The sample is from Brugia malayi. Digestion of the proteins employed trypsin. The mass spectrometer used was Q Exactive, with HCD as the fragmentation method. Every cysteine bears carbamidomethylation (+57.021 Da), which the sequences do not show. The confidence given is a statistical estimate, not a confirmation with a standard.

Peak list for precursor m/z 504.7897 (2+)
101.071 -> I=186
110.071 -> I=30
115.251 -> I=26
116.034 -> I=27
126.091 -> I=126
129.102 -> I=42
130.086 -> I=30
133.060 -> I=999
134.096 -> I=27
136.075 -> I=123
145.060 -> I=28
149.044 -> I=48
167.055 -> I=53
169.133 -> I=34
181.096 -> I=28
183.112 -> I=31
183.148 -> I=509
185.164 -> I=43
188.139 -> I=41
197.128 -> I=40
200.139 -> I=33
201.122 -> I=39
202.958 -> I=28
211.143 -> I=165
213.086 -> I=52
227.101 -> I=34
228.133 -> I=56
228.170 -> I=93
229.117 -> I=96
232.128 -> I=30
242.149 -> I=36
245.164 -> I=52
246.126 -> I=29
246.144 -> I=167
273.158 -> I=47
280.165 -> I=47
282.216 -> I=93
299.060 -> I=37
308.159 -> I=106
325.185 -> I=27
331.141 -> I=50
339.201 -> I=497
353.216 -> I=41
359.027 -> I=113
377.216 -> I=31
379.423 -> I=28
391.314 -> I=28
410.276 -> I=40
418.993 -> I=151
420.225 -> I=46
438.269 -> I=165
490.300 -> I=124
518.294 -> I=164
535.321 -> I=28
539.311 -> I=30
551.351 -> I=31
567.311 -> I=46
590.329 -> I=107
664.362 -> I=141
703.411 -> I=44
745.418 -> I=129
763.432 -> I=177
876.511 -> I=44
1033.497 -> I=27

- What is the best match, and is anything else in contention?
  EPVPIQVLN
Probability: 95%

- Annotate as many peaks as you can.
  - y1, 133.060
- y2, 246.144
- b2, 227.101
- b6, 664.362
- b7, 763.432
- b8, 876.511
- y1-NH3, 116.034
- y2-H2O, 228.133
- y2-NH3, 229.117
- b3-H2O, 308.159
- b5-H2O, 518.294
- b7-H2O, 745.418
- int(PIQ), 339.201
- int(VPIQ), 438.269
- int(PVPIQ), 535.321
- int(PIQVL), 551.351
- Imm-Q, 101.071

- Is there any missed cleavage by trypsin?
  Zero.